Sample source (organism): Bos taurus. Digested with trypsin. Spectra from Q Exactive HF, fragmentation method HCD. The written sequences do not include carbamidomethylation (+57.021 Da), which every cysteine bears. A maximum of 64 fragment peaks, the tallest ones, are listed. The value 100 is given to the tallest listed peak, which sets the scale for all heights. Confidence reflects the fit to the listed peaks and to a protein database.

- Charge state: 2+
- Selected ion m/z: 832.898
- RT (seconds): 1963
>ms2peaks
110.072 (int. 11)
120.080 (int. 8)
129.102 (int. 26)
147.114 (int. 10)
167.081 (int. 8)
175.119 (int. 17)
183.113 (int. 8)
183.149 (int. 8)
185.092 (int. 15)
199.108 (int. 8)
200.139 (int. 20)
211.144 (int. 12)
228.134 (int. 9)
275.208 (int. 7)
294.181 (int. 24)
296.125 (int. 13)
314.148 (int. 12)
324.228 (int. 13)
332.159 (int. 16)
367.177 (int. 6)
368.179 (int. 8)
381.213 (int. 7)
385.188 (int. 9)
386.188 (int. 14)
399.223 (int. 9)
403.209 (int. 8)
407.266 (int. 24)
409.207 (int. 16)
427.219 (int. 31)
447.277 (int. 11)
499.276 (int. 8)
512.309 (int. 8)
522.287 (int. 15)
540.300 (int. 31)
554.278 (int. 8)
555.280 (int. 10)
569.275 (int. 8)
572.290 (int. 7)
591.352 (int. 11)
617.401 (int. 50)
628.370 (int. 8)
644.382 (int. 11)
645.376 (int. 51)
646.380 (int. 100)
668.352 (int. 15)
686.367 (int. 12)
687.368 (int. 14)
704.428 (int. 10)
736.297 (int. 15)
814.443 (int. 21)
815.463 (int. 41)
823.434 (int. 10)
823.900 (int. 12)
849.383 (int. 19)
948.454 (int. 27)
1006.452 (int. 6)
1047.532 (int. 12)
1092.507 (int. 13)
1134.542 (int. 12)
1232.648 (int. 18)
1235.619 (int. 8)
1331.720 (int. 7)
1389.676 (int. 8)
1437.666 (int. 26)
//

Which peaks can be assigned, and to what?
175.119 (y1), 403.209 (y3), 736.297 (y6), 849.383 (y7), 948.454 (y8), 1047.532 (y9), 1134.542 (y10), 1235.619 (y11), 1437.666 (y13), 228.134 (b2), 200.139 (a2), 823.900 (prec-18^2+)

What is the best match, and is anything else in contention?
  QVSDTSVVLSMDNNR [secure, 99%]

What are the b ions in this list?
b2.

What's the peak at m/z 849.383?
It is y7 at m/z 849.383: the last 7 residues (LSMDNNR), charge 1+.

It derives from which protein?
KRT4 protein (KRT4, A4IFP2), residues 296 to 310.

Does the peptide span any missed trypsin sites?
No missed sites.